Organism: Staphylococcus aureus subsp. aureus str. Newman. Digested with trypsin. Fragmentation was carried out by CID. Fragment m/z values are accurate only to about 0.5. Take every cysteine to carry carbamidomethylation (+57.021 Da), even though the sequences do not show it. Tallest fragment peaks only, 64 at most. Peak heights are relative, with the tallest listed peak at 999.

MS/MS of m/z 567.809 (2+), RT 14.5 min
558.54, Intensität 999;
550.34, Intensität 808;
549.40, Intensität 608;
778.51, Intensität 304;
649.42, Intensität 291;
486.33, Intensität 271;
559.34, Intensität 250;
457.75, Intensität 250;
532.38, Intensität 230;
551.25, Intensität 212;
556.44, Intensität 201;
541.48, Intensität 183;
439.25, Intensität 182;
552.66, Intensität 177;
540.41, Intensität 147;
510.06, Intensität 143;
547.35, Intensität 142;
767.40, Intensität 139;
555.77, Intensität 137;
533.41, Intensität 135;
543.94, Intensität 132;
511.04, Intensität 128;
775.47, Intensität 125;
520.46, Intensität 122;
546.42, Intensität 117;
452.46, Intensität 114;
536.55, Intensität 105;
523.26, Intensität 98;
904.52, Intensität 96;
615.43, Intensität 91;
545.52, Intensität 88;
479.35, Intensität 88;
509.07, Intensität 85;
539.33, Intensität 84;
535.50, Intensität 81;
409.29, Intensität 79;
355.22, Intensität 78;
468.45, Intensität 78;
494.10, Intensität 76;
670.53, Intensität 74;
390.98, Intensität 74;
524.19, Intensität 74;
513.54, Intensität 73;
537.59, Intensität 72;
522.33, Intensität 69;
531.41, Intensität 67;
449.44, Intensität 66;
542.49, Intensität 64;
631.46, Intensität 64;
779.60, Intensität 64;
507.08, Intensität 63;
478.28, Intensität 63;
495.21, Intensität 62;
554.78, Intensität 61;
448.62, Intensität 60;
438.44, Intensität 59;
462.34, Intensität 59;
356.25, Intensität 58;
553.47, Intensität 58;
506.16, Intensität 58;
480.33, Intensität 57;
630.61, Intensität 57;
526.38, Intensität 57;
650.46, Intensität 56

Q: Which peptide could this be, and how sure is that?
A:
#1 YGK[+8.0142]EEAQK[+8.0142]R[+10.0083] | confident

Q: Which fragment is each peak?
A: 449.44 is y3; 468.45 is b4-H2O; 486.33 is b4; 520.46 is y4; 558.54 is p-H2O(2+); 615.43 is b5; 631.46 is y5-H2O; 649.42 is y5; 650.46 is y5+i; 778.51 is y6; 779.60 is y6+i

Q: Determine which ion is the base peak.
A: The annotation at m/z 558.54 is p-H2O(2+), which stands for the whole peptide after loss of water.